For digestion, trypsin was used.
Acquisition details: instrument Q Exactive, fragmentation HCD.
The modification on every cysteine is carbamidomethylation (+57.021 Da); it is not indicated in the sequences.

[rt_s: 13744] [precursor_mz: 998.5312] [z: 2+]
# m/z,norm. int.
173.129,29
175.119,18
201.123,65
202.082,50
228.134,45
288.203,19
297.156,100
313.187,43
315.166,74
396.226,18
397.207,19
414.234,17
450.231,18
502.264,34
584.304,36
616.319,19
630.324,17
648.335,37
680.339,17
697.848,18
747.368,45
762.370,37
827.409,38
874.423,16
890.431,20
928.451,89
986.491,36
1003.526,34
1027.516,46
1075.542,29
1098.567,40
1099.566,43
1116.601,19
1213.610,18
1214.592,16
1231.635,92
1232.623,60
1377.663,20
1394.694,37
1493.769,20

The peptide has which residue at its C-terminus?
G, that is, glycine.

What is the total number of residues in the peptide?
It contains 18 residues.

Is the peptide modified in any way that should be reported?
No, none to report.

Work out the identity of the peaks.
internal INS-H2O (297.156) | b3+ (313.187) | internal INS (315.166) | b4-H2O+ (396.226) | b4-NH3+ (397.207) | b4+ (414.234) | b6-H2O+ (630.324) | b6+ (648.335) | b7+ (762.370) | b8+ (890.431) | b9-NH3+ (986.491) | b9+ (1003.526) | b10-NH3+ (1099.566) | b10+ (1116.601) | b11-H2O+ (1213.610) | b11-NH3+ (1214.592) | b11+ (1231.635) | b12-NH3+ (1377.663) | b12+ (1394.694) | b13+ (1493.769)

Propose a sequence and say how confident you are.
{"QALTAYNQLLDYVINSLG": "strong, 90%"}

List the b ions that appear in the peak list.
b3, b4, b6, b7, b8, b9, b10, b11, b12 and b13.

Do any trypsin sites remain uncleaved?
It has none.